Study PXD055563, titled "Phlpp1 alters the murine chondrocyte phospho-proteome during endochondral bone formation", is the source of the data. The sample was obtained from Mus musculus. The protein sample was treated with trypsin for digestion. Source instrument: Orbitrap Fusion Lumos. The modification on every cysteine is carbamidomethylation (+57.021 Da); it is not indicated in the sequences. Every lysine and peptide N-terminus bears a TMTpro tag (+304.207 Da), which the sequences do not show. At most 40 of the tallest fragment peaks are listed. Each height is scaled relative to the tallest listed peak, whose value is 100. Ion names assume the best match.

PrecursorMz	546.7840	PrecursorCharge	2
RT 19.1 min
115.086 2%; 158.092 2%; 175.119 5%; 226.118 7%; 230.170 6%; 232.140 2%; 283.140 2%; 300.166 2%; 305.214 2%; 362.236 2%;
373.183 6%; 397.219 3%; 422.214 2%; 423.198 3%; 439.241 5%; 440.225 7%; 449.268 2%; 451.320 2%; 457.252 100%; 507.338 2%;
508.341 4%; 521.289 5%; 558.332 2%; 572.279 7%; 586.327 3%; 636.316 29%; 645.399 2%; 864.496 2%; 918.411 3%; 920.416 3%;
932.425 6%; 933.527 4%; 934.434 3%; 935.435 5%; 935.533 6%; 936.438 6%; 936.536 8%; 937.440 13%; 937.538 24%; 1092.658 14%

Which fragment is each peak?
y1-NH3	158.09
y1	175.12
int PQ	226.12
y2	232.14
int PQG	283.14
tag ion	305.21
y4-H2O	439.24
y4-NH3	440.23
y4	457.25
b2	521.29
y5	572.28
b3	636.32

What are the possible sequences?
TDDPQGR
P(correct): 98%
Alternative assignments: -

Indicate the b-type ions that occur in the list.
b2 and b3.

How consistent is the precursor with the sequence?
The error is +0.2 ppm relative to the theoretical m/z of 546.7839.

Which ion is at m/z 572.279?
m/z: 572.279 | Ion: y5 | Description: the last 5 residues (DPQGR), charge 1+

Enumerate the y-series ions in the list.
y1, y2, y4 and y5.